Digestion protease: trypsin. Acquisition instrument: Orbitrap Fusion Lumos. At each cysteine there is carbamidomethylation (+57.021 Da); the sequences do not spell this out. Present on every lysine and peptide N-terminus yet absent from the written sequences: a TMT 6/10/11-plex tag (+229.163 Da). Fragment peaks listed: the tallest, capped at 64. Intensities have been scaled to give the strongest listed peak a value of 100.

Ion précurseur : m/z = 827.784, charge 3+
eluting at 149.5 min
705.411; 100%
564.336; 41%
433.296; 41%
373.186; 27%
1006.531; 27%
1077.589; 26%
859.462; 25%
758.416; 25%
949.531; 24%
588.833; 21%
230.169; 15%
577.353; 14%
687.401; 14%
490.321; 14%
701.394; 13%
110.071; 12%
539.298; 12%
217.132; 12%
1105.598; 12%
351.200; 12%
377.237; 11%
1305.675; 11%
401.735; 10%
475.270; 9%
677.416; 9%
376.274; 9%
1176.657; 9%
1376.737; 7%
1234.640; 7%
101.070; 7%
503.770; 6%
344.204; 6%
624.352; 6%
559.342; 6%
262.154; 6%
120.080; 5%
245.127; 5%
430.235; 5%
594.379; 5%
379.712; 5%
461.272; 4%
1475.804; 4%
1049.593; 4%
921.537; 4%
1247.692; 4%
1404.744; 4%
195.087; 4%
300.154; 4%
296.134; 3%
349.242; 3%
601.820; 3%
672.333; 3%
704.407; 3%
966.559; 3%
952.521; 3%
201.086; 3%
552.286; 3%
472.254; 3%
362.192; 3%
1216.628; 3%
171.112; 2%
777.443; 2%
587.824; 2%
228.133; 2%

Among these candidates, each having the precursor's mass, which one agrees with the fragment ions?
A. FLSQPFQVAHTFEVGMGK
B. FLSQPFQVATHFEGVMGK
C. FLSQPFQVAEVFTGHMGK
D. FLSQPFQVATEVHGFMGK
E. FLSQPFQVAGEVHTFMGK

C

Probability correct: 99%
Identified fragments:
* 705.411 = b4
* 564.336 = y3
* 433.296 = y2
* 373.186 = int(QPF)
* 1006.531 = y7
* 1077.589 = b7
* 859.462 = y6
* 758.416 = y5
* 949.531 = b6
* 230.169 = whole tag
* 577.353 = b3
* 687.401 = b4-H2O
* 490.321 = b2
* 701.394 = y4
* 110.071 = immonium H
* 217.132 = int(PF-CO)
* 1105.598 = y8
* 351.200 = y4++
* 377.237 = b1
* 1305.675 = y10
* 677.416 = a4
* 376.274 = y1
* 1176.657 = b8
* 1376.737 = b10
* 1234.640 = y9
* 101.070 = immonium Q
* 503.770 = y7++
* 559.342 = b3-H2O
* 120.080 = immonium F
* 245.127 = int(PF)
* 430.235 = y6++
* 379.712 = y5++
* 1475.804 = b11
* 1049.593 = a7
* 921.537 = a6
* 1247.692 = b9
* 1404.744 = y11
* 195.087 = int(GH)
* 300.154 = int(VAE)
* 296.134 = int(TGH)
* 349.242 = a1
* 672.333 = int(PFQVAE)
* 201.086 = int(AE)
* 472.254 = int(PFQV)
* 1216.628 = y9-H2O
* 171.112 = int(VA)
* 228.133 = int(QV)